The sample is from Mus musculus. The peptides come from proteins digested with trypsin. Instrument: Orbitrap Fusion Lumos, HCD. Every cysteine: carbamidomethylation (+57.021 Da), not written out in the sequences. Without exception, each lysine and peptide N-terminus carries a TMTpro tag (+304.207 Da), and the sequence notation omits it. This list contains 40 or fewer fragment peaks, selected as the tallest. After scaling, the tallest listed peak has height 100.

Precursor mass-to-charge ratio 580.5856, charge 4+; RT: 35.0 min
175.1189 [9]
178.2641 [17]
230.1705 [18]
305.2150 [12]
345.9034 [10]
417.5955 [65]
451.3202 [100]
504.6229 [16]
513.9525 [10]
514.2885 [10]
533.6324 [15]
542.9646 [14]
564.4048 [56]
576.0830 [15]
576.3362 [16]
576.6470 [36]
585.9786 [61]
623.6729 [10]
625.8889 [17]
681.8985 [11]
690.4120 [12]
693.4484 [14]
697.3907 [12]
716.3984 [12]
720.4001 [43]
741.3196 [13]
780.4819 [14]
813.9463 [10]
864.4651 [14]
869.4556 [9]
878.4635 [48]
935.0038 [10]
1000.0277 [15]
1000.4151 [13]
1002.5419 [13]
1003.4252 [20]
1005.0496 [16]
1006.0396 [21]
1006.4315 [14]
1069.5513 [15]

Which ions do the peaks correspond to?
451.3202 is y1; 564.4048 is y2; 693.4484 is y3; 780.4819 is y4; 1069.5513 is y6; 625.8889 is b5(2+); 417.5955 is b5(3+); 690.4120 is b6(2+); 513.9525 is b7(3+); 813.9463 is b8(2+); 542.9646 is b8(3+); 878.4635 is b9(2+); 585.9786 is b9(3+); 935.0038 is b10(2+); 623.6729 is b10(3+); 681.8985 is b6-NH3(2+); 869.4556 is b9-H2O(2+); 576.0830 is parent-H2O(4+); 305.2150 is cleaved tag; 514.2885 is b7(3+) M+1; 576.3362 is parent-H2O(4+) M+1

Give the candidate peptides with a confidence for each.
RKLEDECSELK
Estimated confidence: 99%

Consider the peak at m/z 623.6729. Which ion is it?
m/z 623.6729 is identified as b10(3+), representing the first 10 residues (RKLEDECSEL), charge 3+.

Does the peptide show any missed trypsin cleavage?
Yes; the enzyme missed 2, after R1 and K2.